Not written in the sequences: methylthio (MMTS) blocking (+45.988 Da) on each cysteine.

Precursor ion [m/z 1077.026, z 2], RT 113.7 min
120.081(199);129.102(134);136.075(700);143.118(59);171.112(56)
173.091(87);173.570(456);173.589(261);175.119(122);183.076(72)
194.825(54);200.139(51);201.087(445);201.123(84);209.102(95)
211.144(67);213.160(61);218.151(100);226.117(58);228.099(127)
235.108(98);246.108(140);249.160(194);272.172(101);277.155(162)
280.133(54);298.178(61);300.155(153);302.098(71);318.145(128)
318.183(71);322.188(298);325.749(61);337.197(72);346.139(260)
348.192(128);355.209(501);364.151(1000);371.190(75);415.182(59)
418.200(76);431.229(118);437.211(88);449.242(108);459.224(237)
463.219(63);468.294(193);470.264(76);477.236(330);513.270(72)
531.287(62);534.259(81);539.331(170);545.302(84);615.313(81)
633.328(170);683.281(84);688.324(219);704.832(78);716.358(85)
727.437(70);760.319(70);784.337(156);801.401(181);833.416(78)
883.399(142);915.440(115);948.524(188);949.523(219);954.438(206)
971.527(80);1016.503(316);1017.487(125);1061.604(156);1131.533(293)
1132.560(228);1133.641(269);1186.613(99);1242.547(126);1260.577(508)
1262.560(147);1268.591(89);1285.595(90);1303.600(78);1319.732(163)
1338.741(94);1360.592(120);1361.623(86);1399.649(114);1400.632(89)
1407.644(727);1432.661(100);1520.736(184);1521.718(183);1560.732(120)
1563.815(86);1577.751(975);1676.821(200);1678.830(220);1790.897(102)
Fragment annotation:
y(2)	218.151
y(3)	355.209
y(4)	468.294
y(5)	539.331
y(6)	688.324
y(9)	1016.503
y(10)	1131.533
y(11)	1260.577
y(12)	1407.644
y(13)	1520.736
y(14)	1577.751
y(15)	1676.821
b(2)	201.087
b(3)	364.151
b(4)	477.236
b(6)	633.328
y(1)-H2O	129.102
y(2)-H2O	200.139
y(2)-NH3	201.123
y(3)-H2O	337.197
y(11)-H2O	1242.547
y(14)-NH3	1560.732
b(2)-H2O	183.076
b(3)-H2O	346.139
b(4)-H2O	459.224
b(6)-H2O	615.313
a(2)	173.091
a(4)	449.242
internal GL-CO	143.118
internal GL	171.112
internal HA	209.102
internal LV	213.160
internal AY	235.108
internal YL-CO	249.160
internal YL	277.155
internal GLF	318.183
internal AIH	322.188
internal AYL	348.192
F immonium	120.081
Y immonium	136.075
ID: EAYLVGLFEDTNLCAIHAK
Conf.: 0.99
Backbone bonds with an ion: 14 of 18; Observed mass: 2152.037 Da; Termini: one end was not made by the enzyme

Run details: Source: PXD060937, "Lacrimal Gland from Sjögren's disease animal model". Taxon: Mus musculus. The study compares the lacrimal gland proteome of a mouse model of Sjögren's disease and aqueous-deficient dry eye with wild-type control mice. Lacrimal glands from 38-week-old male NOD-derived NOR/LtJ mice and age- and sex-matched BALB/c controls were analysed by label-free quantitative proteomics. Conditions of this sample: material: lacrimal gland; strain: NOR/LtJ (NOD-derived); health: Sjögren's disease model (dry eye); time: 38 weeks of age; extract: urea lysate, S-Trap tryptic digest. Enzyme used for proteolysis: trypsin. Acquisition details: instrument Orbitrap Fusion ETD, fragmentation HCD.